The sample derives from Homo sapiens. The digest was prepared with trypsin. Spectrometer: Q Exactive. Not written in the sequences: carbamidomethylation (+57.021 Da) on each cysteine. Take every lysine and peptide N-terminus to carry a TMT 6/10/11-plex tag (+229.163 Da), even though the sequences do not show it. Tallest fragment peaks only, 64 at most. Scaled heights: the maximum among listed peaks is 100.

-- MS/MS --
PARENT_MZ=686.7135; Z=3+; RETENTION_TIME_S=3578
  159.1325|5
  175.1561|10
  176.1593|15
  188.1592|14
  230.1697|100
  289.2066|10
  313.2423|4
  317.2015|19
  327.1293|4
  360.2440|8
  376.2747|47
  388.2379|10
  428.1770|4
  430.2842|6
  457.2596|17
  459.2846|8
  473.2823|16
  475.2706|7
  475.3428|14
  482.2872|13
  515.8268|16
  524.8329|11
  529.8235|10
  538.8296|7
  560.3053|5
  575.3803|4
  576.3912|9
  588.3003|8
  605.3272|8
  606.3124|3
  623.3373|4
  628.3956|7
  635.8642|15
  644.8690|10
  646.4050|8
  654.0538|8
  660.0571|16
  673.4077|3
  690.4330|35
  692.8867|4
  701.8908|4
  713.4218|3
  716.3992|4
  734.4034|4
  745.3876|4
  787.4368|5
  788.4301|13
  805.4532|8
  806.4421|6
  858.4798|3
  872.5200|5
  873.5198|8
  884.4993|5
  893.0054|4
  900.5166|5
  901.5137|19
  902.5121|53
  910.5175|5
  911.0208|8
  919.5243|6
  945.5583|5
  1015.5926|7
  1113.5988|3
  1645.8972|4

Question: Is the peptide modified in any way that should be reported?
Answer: Yes; phosphorylation on S3.

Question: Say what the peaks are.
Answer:
376.2747	y1 +K
475.3428	y2 +V
576.3912	y3 +T
690.4330	y4 +N
805.4532	y5 +D
902.5121	y6 +P
1015.5926	y7 +L
317.2015	b1 +S
388.2379	b2 +A
673.4077	y4-NH3
788.4301	y5-NH3
884.4993	y6-H2O
457.2596	b3-H3PO4
588.3003	b4-H3PO4
945.5583	b5-H3PO4
473.2823	b5-H3PO4^2
529.8235	b6-H3PO4^2
635.8642	b8-H3PO4^2
692.8867	b9-H3PO4^2
289.2066	a1
360.2440	a2
654.0538	precursor-H3PO4^3
327.1293	int(PDN)
428.1770	int(PDNT)
230.1697	tag ion

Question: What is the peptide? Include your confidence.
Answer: SAS[Phospho]MKLPDNTVK, confident, 99%

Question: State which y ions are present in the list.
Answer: y1, y2, y3, y4, y5, y6 and y7.

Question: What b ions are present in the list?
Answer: b1 and b2.

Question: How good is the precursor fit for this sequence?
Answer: The mass error is -0.7 ppm, as the calculated m/z is 686.7140.

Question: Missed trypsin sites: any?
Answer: The number of missed sites is 1: after K5.